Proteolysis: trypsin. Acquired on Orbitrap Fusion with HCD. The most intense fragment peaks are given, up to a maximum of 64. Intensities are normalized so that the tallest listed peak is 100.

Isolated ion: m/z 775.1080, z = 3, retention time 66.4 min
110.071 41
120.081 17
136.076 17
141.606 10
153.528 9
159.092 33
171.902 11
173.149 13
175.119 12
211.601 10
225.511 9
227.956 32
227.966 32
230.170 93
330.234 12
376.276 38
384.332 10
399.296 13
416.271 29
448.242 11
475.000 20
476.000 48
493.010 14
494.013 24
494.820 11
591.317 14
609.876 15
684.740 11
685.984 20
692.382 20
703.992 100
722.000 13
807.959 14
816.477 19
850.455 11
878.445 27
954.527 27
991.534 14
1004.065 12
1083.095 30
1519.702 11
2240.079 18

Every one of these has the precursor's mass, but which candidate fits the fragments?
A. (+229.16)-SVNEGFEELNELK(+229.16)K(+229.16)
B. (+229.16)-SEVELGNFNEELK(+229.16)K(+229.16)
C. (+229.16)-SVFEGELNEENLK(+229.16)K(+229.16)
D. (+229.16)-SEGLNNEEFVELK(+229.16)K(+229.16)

(+229.16)-SVFEGELNEENLK(+229.16)K(+229.16), listed as C. b and y ion matches: 4 for A, 3 for B, 9 for C and 2 for D.

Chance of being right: 99%
Ions assigned: 376.276 -> y(1), 609.876 -> y(6)++, 816.477 -> y(10)++, 954.527 -> y(12)++, 1004.065 -> y(13)++, 416.271 -> b(2), 692.382 -> b(4), 878.445 -> b(6), 991.534 -> b(7), 807.959 -> y(10)-NH3++, 850.455 -> a(6), 120.081 -> imm(F), 230.170 -> whole tag